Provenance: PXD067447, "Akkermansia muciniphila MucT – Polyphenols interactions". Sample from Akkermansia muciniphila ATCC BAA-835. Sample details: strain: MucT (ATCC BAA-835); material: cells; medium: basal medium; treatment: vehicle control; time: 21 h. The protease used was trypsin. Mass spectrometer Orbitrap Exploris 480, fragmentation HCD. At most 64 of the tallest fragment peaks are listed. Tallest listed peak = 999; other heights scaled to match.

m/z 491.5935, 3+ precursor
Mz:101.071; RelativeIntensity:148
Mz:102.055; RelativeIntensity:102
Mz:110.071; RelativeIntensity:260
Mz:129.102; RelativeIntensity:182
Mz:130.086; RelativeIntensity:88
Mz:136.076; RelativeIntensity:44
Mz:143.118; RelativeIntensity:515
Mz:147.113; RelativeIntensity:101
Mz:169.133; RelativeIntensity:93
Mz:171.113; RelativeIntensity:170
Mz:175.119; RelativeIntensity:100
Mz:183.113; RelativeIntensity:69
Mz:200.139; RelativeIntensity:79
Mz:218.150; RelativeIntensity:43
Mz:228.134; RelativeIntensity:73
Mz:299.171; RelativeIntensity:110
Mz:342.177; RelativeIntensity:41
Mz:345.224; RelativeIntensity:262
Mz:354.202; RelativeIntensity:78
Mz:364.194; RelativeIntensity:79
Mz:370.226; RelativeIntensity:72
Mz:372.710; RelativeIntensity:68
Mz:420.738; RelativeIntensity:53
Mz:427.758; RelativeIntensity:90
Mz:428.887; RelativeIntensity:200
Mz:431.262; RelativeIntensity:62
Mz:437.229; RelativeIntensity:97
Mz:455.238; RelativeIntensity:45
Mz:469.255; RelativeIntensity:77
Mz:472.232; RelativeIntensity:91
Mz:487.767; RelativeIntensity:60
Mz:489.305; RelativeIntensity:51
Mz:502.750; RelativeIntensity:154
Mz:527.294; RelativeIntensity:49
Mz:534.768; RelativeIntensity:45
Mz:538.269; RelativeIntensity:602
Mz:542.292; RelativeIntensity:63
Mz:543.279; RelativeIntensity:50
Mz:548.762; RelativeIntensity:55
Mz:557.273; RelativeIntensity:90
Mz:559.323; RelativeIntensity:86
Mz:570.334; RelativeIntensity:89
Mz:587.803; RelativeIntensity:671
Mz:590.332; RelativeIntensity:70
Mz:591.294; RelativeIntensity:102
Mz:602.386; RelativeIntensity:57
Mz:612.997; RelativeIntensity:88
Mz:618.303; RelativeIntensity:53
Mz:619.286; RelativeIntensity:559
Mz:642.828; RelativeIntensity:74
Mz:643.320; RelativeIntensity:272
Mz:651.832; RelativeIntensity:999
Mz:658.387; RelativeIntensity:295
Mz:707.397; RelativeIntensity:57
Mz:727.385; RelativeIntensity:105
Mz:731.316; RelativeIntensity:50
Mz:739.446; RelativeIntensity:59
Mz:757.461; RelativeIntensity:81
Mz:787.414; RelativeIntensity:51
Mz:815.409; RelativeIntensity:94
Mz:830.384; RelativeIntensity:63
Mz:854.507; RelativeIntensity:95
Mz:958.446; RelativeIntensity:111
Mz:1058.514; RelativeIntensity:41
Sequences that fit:
1) AVQVAMERGADGIR [0.99]
Calculated monoisotopic mass: 1471.7565 Da
Precursor error: +1.4 ppm
Intensity explained: 52%
From protein: Small ribosomal subunit protein uS3 (rpsC, B2UMT3)
Protein positions: 139-152
Species: Akkermansia muciniphila
Measured neutral mass: 1471.759 Da
Stretches of unproven order: A1-V2, R8-D11, G12-I13
What each peak is:
175.119 y1
345.224 y3
372.710 y7²⁺
437.229 y8²⁺
502.750 y9²⁺
538.269 y10²⁺
587.803 y11²⁺
651.832 y12²⁺
171.113 b2
299.171 b3
727.385 y7-NH3
364.194 y7-NH3²⁺
642.828 y12-H2O²⁺
643.320 y12-NH3²⁺
143.118 a2
200.139 int. VQ-CO
228.134 int. VQ
101.071 Imm-Q
102.055 Imm-E
Another precursor seems to contribute: RMTTEPVVQNLGK (3+, m/z 491.60): y1 147.113, y4 431.262, y5 559.323, b5 619.286, y6 658.387, y7 757.461, b7 815.409, y8 854.507